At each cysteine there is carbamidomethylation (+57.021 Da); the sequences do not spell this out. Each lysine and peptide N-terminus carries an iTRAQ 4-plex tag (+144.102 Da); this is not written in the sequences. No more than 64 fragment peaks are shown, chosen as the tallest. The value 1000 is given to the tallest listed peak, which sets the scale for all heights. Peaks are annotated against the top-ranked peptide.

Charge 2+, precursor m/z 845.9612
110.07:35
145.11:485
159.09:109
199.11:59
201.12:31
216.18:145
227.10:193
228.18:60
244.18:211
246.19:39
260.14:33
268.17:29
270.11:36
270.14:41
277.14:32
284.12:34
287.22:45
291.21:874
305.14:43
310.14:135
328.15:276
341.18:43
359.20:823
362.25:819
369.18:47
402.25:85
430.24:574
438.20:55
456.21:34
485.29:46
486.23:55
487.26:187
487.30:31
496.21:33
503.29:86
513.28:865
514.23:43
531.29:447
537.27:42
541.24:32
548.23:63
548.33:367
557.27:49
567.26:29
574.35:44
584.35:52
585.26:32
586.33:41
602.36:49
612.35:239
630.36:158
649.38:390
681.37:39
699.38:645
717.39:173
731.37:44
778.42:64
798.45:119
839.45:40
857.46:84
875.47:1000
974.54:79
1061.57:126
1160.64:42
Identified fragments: 291.21 [y1]; 362.25 [y2]; 548.33 [y3]; 649.38 [y4]; 778.42 [y5]; 875.47 [y6]; 974.54 [y7]; 1061.57 [y8]; 1160.64 [y9]; 244.18 [b1]; 359.20 [b2]; 430.24 [b3]; 531.29 [b4]; 630.36 [b5]; 717.39 [b6]; 857.46 [y6-H2O]; 513.28 [b4-H2O]; 612.35 [b5-H2O]; 699.38 [b6-H2O]; 798.45 [b7-H2O]; 216.18 [a1]; 402.25 [a3]; 503.29 [a4]; 602.36 [a5]; 199.11 [PE-CO internal]; 201.12 [TV internal]; 227.10 [PE internal]; 310.14 [PET-H2O internal]; 328.15 [PET internal]; 514.23 [PETW internal]; 585.26 [PETWA internal]; 159.09 [immonium W]; 145.11 [tag ion]
ID: VDATVSVPETWAK
Estimated confidence: 99%
Monoisotopic mass: 1689.9181 Da | Error: -6.1 ppm | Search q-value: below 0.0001 | Neutral mass: 1689.908 Da | Stretches of unproven order: none

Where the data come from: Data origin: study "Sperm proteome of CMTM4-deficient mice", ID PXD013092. This sample is of Mus musculus origin. Conditions of this sample: material: sperm; itraq mix: Cmtm4 knockout and wild type. For digestion, trypsin was used. The peptides were measured on Q Exactive.